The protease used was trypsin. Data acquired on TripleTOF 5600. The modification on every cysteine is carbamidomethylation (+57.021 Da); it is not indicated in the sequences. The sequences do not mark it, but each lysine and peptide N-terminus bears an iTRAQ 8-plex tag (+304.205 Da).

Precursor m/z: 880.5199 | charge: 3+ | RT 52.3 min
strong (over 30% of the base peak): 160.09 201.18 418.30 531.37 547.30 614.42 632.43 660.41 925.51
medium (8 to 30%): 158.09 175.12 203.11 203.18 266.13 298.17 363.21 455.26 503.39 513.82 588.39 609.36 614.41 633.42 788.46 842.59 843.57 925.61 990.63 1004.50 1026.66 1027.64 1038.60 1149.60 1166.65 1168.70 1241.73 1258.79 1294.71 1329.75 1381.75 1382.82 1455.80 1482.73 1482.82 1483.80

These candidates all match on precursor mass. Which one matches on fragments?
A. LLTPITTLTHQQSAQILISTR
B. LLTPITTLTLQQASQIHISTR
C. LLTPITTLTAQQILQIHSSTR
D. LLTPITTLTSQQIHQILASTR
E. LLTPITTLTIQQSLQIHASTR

Option D.

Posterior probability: 99%
Marked peaks: 158.09: y1-NH3, 175.12: y1, 418.30: b1, 503.39: a2, 531.37: b2, 614.41: b3-H2O, 632.43: b3, 660.41: y6, 788.46: y7, 925.51: y8, 925.61: b6-H2O, 1026.66: b7-H2O, 1038.60: y9, 1166.65: y10, 1258.79: b9, 1294.71: y11, 1381.75: y12, 1482.82: y13